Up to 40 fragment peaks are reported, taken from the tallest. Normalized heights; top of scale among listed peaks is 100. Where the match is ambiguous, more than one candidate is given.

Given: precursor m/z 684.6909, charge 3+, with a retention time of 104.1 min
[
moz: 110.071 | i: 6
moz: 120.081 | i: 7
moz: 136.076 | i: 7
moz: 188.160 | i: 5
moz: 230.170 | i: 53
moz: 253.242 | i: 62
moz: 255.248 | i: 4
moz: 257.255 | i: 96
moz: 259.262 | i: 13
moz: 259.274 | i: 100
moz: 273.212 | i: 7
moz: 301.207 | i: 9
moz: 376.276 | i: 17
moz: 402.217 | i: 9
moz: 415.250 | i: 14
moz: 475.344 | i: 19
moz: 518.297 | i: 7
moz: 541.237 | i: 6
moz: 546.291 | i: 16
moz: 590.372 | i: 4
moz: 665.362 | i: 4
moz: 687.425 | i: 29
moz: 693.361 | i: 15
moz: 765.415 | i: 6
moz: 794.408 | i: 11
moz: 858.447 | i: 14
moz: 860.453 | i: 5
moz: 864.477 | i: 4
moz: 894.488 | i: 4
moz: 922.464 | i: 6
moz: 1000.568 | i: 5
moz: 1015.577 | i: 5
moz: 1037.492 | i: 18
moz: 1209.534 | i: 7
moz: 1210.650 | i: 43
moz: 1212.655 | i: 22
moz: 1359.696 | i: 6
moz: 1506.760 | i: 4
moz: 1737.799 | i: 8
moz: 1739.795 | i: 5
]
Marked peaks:
F immonium: 120.081
intact tag: 230.170
a1: 273.212
b1: 301.207
y1: 376.276
b2: 415.250
y2: 475.344
a3: 518.297
b3: 546.291
y3: 590.372
a4: 665.362
y4: 687.425
b4: 693.361
b5: 794.408
b7: 922.464
y7: 1015.577
b8: 1037.492
b10: 1209.534
y11: 1359.696
Best candidate: [TMT6plex]-ANMFTAGN[Deamidated]GDRPDVK[TMT6plex]
Conf.: 0.99
Other candidates: nothing close
Modifications: a TMT 6/10/11-plex tag on the N-terminus, deamidation on N8 and a TMT 6/10/11-plex tag on K15
Monoisotopic mass: 2051.0512 Da
Mass error: -0.1 ppm
Backbone bonds with an ion: 12 of 14
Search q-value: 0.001
From protein: Collagen, type VI, alpha (MGAL_10B022863, A0A8B6H779)
Protein positions: 4497-4511
Organism: Mytilus galloprovincialis

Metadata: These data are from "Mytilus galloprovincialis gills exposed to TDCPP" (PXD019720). Sample origin: Mytilus galloprovincialis. Proteins were cut into peptides with trypsin. Measured on LTQ Orbitrap Elite.